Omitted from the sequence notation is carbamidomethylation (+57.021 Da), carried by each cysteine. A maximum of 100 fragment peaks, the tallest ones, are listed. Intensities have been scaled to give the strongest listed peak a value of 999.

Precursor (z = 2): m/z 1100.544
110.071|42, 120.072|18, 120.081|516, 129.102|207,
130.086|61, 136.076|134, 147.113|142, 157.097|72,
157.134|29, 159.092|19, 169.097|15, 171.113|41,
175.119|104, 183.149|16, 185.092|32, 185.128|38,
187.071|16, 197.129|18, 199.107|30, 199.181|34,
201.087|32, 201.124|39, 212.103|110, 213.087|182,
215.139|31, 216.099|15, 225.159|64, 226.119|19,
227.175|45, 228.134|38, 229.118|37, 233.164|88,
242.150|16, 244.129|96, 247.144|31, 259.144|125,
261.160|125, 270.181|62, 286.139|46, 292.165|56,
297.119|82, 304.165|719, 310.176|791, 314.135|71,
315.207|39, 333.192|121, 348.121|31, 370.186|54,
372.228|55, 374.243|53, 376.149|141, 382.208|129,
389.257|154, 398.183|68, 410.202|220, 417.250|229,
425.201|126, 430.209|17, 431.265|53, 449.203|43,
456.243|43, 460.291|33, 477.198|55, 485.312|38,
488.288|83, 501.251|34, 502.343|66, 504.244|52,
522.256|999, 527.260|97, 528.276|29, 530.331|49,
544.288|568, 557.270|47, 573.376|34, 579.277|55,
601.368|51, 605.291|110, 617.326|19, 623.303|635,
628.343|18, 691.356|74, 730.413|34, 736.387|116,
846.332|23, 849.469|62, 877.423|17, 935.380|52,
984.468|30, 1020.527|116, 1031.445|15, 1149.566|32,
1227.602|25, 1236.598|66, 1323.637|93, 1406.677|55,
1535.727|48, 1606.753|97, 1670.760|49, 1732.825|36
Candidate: GVFLLAEM[Oxidation]SSEGNLITPDYK (confident)
PTMs: oxidation on M8; Elemental formula: C98H154N22O33S; Calculated mass: 2199.0769 Da; Intensity explained: 69%; Backbone bonds with an ion: 17 of 19; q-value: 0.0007
Explained peaks: 147.113 y1, 310.176 y2, 425.201 y3, 522.256 y4, 623.303 y5, 736.387 y6, 849.469 y7, 1020.527 y9, 1149.566 y10, 1236.598 y11, 1323.637 y12, 1670.760 y15, 157.097 b2, 304.165 b3, 417.250 b4, 530.331 b5, 601.368 b6, 730.413 b7, 130.086 y1-17, 292.165 y2-18, 504.244 y4-18, 605.291 y5-18, 1406.677 y13-64, 1535.727 y14-64, 1606.753 y15-64, 129.102 a2, 389.257 a4, 573.376 a6, 157.134 int. LA-28, 171.113 int. TP-28, 185.092 int. PD-28, 185.128 int. LA, 187.071 int. EG, 197.129 int. IT-18, 199.107 int. TP, 199.181 int. LL-28, 201.087 int. AE, 213.087 int. PD, 215.139 int. IT, 227.175 int. LL, 228.134 int. NL, 233.164 int. FL-28, 247.144 int. VF, 261.160 int. FL, 314.135 int. TPD, 348.121 int. AEM[Oxidation], 374.243 int. FLL, 376.149 int. PDY, 477.198 int. TPDY, 120.081 imm. F, 136.076 imm. Y

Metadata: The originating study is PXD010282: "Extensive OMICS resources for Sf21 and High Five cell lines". The study's record names Spodoptera frugiperda and Trichoplusia ni. Sample details: strain: Sf21; material: cells; extract: tryptic peptides, high pH reversed-phase prefractionated; method: MaxQuant Andromeda peak list, HCD FTMS. The proteins were cleaved with trypsin. Note that fragments of known charge are reported as if singly charged.